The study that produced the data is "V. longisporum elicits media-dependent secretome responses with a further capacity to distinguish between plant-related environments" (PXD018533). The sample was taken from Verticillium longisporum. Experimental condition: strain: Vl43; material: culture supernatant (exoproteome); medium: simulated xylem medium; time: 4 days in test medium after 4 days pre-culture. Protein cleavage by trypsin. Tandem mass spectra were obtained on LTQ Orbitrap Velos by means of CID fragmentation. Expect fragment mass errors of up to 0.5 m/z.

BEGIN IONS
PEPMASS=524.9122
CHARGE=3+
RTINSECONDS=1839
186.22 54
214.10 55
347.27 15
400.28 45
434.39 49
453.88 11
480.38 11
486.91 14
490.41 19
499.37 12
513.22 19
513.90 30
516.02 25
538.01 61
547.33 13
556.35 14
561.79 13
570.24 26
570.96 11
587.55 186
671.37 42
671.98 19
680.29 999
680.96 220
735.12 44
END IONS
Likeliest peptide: NVWVDHC[Carbamidomethyl]DLSATR
Conf.: very strong
PTMs: carbamidomethylation on C7; Calculated mass: 1571.7151 Da; Precursor error: -0.2 ppm; Matched intensity: 78%; Residues the ladder does not order: N1-V2, D5-D8, S10-R13
Interpreted peaks: {"a2": 186.22, "b2": 214.10, "b3": 400.28, "y4": 434.39, "b4": 499.37, "b8++": 513.90, "y9++": 538.01, "b9++": 570.24, "y10++": 587.55, "y11-H2O++": 671.37, "y11++": 680.29}